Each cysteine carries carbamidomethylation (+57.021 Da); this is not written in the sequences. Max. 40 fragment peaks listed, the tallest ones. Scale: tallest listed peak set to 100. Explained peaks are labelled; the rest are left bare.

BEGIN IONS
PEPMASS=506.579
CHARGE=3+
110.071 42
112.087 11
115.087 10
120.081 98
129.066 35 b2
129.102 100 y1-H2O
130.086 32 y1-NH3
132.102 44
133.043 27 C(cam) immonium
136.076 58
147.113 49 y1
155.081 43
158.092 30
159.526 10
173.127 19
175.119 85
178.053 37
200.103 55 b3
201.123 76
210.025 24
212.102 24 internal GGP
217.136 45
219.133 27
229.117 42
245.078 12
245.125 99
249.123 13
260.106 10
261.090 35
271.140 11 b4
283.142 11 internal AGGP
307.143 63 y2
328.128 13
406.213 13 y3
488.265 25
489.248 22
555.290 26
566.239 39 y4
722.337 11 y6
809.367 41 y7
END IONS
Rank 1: AGAAAGGPGVSGVCVCK
Estimated probability: 0.99
Competing matches: nothing close
Chemical formula: C61H104N20O21S2 | Calculated monoisotopic mass: 1516.7126 Da | Explained intensity: 35% | Cleavages seen: 9 of 16 | Precursor neutral mass: 1516.715 Da | Order taken from the database: A1-G2, A5-V10, G12-V13

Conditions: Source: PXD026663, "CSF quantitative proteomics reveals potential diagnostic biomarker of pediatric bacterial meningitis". The biological material was derived from Homo sapiens. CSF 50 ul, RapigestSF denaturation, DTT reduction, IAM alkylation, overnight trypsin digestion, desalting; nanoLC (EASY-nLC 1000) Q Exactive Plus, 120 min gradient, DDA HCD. Recorded for this sample: material: cerebrospinal fluid. Digestion: trypsin. The peak lists were processed by MaxQuant, which moves fragments of known charge to their 1+ m/z.